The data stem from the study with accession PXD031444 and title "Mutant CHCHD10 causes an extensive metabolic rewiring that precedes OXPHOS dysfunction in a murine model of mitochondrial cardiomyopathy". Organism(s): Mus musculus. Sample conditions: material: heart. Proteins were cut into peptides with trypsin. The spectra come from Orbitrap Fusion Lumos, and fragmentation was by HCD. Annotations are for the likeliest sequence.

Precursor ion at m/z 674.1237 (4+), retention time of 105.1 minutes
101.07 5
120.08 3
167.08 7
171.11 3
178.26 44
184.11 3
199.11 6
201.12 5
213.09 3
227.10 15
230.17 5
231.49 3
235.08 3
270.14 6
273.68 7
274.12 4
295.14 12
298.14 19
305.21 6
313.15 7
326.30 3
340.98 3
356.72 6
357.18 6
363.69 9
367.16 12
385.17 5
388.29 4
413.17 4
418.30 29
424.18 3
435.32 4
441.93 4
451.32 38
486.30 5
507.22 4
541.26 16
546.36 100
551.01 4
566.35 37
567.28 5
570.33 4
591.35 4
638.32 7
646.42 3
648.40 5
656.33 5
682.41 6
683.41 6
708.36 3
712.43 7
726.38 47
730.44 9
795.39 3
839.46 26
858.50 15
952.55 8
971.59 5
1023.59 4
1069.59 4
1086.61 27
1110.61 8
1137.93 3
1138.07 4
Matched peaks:
- imm Q, 101.07
- PE-CO internal, 199.11
- SI internal, 201.12
- DP internal, 213.09
- PE internal, 227.10
- LC(cam) internal, 274.12
- QPS-H2O internal, 295.14
- PEA internal, 298.14
- cleaved tag, 305.21
- QPS internal, 313.15
- QLD internal, 357.18
- y3++, 363.69
- PEAS internal, 385.17
- DPEA internal, 413.17
- b1, 418.30
- y1, 451.32
- PSQLD internal, 541.26
- b2, 546.36
- y2, 566.35
- PSQLDP internal, 638.32
- y3-H2O, 708.36
- b4-H2O, 712.43
- y3, 726.38
- b4, 730.44
- y4, 839.46
- b5, 858.50
- y5, 952.55
- b6, 971.59
- y6, 1023.59
- b7-NH3, 1069.59
- b7, 1086.61
- y7, 1110.61
Ranking:
1. (tmtpro)-LQPSQLDPEASISAILC(cam)DK(tmtpro): 99%
Mods: a TMTpro tag on the N-terminus, carbamidomethylation on C17 and a TMTpro tag on K19
Calculated monoisotopic mass: 2692.4603 Da
Mass error: +2.0 ppm
Explained intensity: 73%
Backbone bonds with an ion: 13 of 18
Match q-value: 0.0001
Species: Mus musculus
Neutral mass: 2692.466 Da
Order taken from the database: P3-S4, P8-I12